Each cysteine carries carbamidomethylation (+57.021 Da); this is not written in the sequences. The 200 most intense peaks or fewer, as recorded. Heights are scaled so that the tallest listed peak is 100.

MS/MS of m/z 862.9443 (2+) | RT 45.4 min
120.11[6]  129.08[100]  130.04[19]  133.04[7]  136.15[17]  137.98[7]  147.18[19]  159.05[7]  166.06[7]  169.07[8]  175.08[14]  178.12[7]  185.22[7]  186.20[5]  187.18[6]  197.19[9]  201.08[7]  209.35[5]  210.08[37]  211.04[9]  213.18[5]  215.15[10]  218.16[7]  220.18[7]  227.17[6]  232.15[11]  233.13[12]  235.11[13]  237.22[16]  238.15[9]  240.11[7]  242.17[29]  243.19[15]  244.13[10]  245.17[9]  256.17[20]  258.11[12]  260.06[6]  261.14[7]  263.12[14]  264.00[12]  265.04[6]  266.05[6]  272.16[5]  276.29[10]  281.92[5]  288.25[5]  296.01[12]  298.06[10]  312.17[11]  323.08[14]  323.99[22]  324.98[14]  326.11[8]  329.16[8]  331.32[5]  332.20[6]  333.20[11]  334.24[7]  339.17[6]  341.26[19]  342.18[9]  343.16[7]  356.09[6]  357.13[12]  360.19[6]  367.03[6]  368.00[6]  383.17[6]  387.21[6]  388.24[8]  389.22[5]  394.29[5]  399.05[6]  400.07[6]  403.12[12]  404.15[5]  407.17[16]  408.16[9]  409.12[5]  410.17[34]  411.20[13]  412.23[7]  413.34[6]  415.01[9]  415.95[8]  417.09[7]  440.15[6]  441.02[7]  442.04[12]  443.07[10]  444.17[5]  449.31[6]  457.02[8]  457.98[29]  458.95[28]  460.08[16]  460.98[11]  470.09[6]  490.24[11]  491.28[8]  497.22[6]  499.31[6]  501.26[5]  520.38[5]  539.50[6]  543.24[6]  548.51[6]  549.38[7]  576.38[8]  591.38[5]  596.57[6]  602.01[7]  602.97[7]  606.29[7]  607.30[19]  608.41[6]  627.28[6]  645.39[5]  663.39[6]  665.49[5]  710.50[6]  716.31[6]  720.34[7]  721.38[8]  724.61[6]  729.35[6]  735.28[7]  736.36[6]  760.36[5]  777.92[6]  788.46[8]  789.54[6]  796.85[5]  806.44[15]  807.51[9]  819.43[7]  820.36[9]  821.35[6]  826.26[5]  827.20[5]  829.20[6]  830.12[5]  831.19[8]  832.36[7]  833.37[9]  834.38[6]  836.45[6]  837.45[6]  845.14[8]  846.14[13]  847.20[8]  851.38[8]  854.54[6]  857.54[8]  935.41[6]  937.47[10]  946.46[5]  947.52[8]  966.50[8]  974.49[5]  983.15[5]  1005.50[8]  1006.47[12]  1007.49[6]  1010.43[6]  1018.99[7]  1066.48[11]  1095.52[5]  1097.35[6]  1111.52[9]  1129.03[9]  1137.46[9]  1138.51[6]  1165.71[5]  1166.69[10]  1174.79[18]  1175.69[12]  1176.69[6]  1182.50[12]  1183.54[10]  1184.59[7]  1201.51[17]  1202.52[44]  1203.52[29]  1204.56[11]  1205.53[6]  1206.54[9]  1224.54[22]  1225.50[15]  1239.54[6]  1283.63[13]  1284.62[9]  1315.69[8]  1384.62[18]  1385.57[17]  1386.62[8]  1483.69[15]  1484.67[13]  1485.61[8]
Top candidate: IKVTTSQ(+0.98)DMLSIMEK
Certainty: 95%
PTMs: deamidation on Q7 | Elemental formula: C73H129N17O26S2 | Calculated monoisotopic mass: 1723.8736 Da | Source protein: Plasma protease C1 inhibitor (SERPING1, P05155) | Organism: Homo sapiens | Measured neutral mass: 1723.874 Da | Order not shown by the fragments: none
What each peak is:
- y1, 147.18
- y2, 276.29
- y3, 407.17
- y4, 520.38
- y5, 607.30
- y6, 720.34
- y7, 851.38
- y8, 966.50
- y9, 1095.52
- y10, 1182.50
- y11, 1283.63
- y12, 1384.62
- y13, 1483.69
- y14^2+, 806.44
- b2, 242.17
- b3, 341.26
- b5, 543.24
- b9, 1005.50
- y1-H2O, 129.08
- y2-H2O, 258.11
- y7-H2O, 833.37
- y5 iso1, 608.41
- y10 iso1, 1183.54
- y11 iso1, 1284.62
- y12 iso1, 1385.57
- y13 iso1, 1484.67

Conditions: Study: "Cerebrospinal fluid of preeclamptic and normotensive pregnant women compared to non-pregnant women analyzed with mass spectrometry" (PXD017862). Origin (species): Homo sapiens. The study asks whether pregnancy-related proteins in cerebrospinal fluid are associated with preeclampsia. CSF collected at spinal anesthesia from preeclamptic women, normotensive pregnant women and non-pregnant women was compared by label-free proteomics. CSF (1 mL) taken before anesthetic administration, centrifuged within one hour, stored at -80 °C; label-free LC-MS/MS on an Orbitrap Fusion Lumos. Protein digestion was performed with trypsin. Instrument = Orbitrap Fusion Lumos. Fragment masses are of low resolution, good to about 0.5 m/z.